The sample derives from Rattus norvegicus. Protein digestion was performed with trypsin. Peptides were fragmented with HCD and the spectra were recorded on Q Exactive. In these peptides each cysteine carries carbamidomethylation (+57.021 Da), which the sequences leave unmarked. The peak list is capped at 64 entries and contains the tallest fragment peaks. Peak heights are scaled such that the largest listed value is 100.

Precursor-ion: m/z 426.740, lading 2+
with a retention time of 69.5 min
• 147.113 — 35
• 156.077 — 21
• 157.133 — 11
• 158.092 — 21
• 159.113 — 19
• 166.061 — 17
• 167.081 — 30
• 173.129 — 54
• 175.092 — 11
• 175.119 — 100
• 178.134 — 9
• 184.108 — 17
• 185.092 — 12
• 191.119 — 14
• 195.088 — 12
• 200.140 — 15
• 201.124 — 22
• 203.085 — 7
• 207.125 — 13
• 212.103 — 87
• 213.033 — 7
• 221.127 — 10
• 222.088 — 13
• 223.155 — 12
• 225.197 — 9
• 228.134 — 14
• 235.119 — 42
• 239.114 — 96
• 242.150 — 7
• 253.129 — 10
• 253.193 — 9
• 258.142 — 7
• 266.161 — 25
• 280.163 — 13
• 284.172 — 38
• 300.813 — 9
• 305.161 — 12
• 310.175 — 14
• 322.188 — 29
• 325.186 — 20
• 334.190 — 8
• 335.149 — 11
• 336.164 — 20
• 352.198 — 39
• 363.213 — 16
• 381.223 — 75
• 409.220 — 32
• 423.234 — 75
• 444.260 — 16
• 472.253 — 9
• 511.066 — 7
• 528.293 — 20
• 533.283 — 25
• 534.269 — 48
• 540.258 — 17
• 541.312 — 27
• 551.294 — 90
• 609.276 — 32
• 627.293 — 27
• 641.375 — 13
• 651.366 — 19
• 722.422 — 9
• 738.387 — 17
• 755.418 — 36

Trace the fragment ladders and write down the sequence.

The precursor at m/z 426.740, charge 2+, has a neutral mass of 851.465 Da.

In the y series, reading runs from the C-terminus and begins at water plus a proton (19.018):
y1 147.113: +128.095 = K
y2 284.172: +137.059 = H
y3 381.223: +97.051 = P
y4 528.293: +147.070 = F
y5 641.375: +113.082 = L/I
y6 755.418: +114.043 = N
MH+ - last y ion: 97.05 = P

b series read N-terminus first; origin at a proton (1.007):
b2 212.103: +211.096 = a gap that fits N + P (order open)
b3 325.186: +113.083 = L/I
b4 472.253: +147.067 = F
MH+ - H2O - last b ion: 362.21 = a gap that this step does not resolve

The peptide assignment is PNIFPHK, for which the calculated mass is 851.465 Da. Note that the steps do not separate L from I.

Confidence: 99%
Annotated peaks:
ion	m/z
y1	147.113
a2	184.108
b2	212.103
y2-H2O	266.161
y2	284.172
b3	325.186
y3-H2O	363.213
y3	381.223
a4	444.260
b4	472.253
y4	528.293
b5-H2O	551.294
y5	641.375
y6-NH3	738.387
y6	755.418